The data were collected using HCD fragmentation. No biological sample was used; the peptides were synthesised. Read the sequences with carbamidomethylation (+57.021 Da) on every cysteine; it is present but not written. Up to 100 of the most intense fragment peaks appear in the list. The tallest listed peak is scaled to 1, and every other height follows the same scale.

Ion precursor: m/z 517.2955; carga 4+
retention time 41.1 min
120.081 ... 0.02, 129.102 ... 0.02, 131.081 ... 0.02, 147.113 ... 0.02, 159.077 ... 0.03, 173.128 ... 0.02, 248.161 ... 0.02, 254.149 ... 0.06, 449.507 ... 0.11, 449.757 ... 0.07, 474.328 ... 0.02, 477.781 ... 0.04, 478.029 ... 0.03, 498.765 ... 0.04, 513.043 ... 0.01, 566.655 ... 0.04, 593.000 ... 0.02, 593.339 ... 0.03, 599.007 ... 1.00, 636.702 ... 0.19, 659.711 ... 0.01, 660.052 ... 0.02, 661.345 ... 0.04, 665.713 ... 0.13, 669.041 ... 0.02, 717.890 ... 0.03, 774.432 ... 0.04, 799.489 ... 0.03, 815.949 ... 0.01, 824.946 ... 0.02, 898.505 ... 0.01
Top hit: ASLPTVSSRPRDPLDILTK
Confidence: 90%
Modifications: none
Chemical formula: C90H156N26O29
Monoisotopic mass: 2065.1532 Da
Mass error: -0.1 ppm
Bonds covered: 8 of 18
Explained peaks:
147.113: y1
248.161: y2
474.328: y4
799.489: y7
566.655: y15^3
599.007: y16^3
449.507: y16^4
636.702: y17^3
477.781: y17^4
665.713: y18^3
159.077: b2
129.102: y1-18
254.149: b3-18
131.081: a2
513.043: precursor-17^4
449.757: y16^4+i
478.029: y17^4+i